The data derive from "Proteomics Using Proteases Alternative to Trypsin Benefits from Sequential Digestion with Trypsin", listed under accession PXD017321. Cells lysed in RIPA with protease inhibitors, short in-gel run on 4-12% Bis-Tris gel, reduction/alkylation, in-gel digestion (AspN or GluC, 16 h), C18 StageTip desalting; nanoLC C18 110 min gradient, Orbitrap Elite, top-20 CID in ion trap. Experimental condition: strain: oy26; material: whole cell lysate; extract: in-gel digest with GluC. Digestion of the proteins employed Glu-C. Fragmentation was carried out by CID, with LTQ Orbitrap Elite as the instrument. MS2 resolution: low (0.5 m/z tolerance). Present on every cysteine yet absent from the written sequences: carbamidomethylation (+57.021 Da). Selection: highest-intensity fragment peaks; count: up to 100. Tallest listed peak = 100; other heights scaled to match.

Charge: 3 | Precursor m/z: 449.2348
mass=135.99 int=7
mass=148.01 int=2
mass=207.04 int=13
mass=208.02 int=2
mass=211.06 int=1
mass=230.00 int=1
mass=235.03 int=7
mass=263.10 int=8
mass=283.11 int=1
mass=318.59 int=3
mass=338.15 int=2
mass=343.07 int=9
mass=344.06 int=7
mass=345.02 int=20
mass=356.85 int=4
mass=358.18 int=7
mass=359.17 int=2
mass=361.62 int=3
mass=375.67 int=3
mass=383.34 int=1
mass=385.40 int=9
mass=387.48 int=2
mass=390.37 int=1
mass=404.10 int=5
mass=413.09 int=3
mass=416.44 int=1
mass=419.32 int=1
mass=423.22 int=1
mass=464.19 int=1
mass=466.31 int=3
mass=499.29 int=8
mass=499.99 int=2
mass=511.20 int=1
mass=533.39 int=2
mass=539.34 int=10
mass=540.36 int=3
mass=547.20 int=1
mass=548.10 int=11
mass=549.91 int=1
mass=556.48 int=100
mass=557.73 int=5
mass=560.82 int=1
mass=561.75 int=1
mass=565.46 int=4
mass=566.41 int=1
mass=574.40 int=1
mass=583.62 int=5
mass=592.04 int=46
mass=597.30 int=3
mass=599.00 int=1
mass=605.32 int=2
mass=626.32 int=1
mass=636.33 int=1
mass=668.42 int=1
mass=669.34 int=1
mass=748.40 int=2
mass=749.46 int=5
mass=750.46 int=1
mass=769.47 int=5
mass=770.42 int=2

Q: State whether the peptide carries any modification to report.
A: Nope.

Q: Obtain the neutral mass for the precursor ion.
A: 1344.683 Da. Working: subtract the proton mass 1.00728 from the m/z, then multiply by 3.

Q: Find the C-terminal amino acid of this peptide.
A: Arginine [R].

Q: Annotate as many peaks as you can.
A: y2+ 338.15 | y3+ 466.31 | y4+ 565.46 | y5++ 356.85 | y6+ 769.47 | y6++ 385.40 | y8++ 499.29 | y9++ 556.48 | y10++ 592.04 | b2+ 235.03 | a2+ 207.04 | y4+ M+1 566.41 | y6+ M+1 770.42

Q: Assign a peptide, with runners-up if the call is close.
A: YANDIGFVKYR
Match probability: 0.99
Competing matches: none close